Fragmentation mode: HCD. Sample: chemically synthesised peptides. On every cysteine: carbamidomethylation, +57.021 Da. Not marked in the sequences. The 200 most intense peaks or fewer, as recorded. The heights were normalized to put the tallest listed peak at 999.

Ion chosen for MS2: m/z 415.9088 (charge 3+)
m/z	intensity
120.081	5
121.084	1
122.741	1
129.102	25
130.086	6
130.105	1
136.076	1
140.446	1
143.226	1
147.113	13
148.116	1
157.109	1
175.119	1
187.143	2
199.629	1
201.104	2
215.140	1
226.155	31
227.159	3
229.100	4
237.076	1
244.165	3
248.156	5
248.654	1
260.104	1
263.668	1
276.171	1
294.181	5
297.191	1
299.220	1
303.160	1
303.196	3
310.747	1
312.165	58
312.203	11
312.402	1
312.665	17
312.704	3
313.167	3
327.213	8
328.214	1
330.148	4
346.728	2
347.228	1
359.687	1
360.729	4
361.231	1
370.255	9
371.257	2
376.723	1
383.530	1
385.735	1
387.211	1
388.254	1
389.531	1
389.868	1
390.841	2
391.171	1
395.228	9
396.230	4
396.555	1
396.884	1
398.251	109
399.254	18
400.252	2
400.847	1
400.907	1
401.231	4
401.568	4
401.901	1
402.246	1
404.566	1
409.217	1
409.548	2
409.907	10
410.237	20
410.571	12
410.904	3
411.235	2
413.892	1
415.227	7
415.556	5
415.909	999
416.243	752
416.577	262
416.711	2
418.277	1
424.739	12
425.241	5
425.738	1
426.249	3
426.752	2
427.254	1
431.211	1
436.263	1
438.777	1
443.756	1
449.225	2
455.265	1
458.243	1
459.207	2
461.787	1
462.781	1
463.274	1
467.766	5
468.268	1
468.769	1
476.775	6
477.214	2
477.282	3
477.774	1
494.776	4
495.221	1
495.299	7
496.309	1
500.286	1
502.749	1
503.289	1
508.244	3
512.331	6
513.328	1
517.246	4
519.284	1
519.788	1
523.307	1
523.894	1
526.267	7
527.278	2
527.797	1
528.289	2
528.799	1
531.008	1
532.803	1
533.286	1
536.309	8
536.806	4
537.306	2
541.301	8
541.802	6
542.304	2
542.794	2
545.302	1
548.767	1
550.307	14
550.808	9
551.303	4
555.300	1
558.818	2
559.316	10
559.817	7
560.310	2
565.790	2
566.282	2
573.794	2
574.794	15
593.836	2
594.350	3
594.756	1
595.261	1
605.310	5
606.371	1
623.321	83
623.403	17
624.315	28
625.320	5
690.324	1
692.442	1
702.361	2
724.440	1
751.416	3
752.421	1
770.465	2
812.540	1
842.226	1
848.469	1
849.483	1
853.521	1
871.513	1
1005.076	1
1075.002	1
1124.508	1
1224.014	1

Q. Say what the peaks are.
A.
mz,ion
120.081,imm. F
121.084,imm. F iso1
129.102,y1-18
130.086,y1-17
130.105,y1-18 iso1
147.113,y1
148.116,y1 iso1
199.629,b4^2
201.104,int. PM-28
226.155,int. PK
227.159,int. PK iso1
229.100,int. PM
248.156,b5^2
276.171,y2-18
294.181,y2
297.191,int. APK
299.220,a3
303.160,y5-18^2
303.196,b6-18^2
312.165,y5^2
312.203,b6^2
312.665,y5^2 iso1
312.704,b6^2 iso1
313.167,y5^2 iso2
327.213,b3
328.214,b3 iso1
330.148,int. PMT
360.729,b7^2
361.231,b7^2 iso1
370.255,a4
371.257,a4 iso1
395.228,y3
396.230,y3 iso1
398.251,b4
399.254,b4 iso1
409.907,precursor-18^3
410.237,precursor-17^3
410.571,precursor-17^3 iso1
410.904,precursor-17^3 iso2
411.235,precursor-17^3 iso3
415.909,precursor^3
416.243,precursor^3 iso1
416.577,precursor^3 iso2
424.739,y7^2
425.241,y7^2 iso1
425.738,y7^2 iso2
426.249,b8^2
426.752,b8^2 iso1
427.254,b8^2 iso2
458.243,int. KPMT
467.766,b9-18^2
468.268,b9-18^2 iso1
468.769,b9-18^2 iso2
476.775,b9^2
477.214,int. PMTF
495.299,b5
526.267,y4
536.309,y10-18^2
536.806,y10-18^2 iso1
537.306,y10-18^2 iso2
541.301,b10-18^2
541.802,b10-18^2 iso1
542.304,b10-18^2 iso2
550.307,b10^2
550.808,b10^2 iso1
605.310,y5-18
606.371,b6-17
623.321,y5
623.403,b6
702.361,int. PKPMTF
751.416,y6
752.421,y6 iso1
848.469,y7

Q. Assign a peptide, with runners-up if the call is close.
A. RGLAPKPMTFK (99%)

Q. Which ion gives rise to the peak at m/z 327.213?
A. The ion at m/z 327.213 is b3, corresponding to the first 3 residues (RGL), charge 1+.

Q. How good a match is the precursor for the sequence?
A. Calc. m/z 415.9094, error -1.4 ppm.

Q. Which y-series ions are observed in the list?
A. y1, y2, y3, y4, y5, y6 and y7.

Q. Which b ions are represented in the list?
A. b3, b4, b5, b6, b7, b8, b9 and b10.